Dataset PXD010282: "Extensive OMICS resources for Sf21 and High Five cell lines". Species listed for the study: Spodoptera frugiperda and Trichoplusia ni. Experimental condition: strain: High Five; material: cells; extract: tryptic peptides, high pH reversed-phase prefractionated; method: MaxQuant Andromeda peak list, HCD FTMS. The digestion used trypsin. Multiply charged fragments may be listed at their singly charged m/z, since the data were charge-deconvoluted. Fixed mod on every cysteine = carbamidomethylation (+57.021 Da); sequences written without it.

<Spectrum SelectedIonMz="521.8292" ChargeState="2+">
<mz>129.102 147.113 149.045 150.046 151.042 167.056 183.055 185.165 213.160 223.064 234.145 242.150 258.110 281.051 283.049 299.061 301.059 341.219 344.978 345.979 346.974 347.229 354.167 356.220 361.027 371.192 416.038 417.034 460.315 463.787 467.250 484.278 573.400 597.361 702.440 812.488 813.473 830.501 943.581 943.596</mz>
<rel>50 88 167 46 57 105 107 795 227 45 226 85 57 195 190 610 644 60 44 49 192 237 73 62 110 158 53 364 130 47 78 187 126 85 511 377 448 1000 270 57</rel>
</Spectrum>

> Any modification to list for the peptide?
No, none.

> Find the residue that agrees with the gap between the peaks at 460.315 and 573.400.
Between the peaks lies a gap of 113.085, matching leucine or isoleucine (L/I), for which the residue mass is 113.084.

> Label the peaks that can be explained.
ion	m/z
y1+	147.113
y2+	234.145
y3+	347.229
y4+	460.315
y5+	573.400
y6+	702.440
y7+	830.501
y8+	943.581
b2+	213.160
b3+	341.219
y1-H2O+	129.102
y7-H2O+	812.488
y7-NH3+	813.473
y8-NH3++	463.787
a2+	185.165
LQ internal	242.150
QE internal	258.110
ELL internal	356.220
LQE internal	371.192
LQEL internal	484.278

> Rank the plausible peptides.
VLQELLISK, probability 99%

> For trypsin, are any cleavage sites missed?
Zero.

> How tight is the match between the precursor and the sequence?
The theoretical m/z is 521.8290, which gives an error of +0.4 ppm.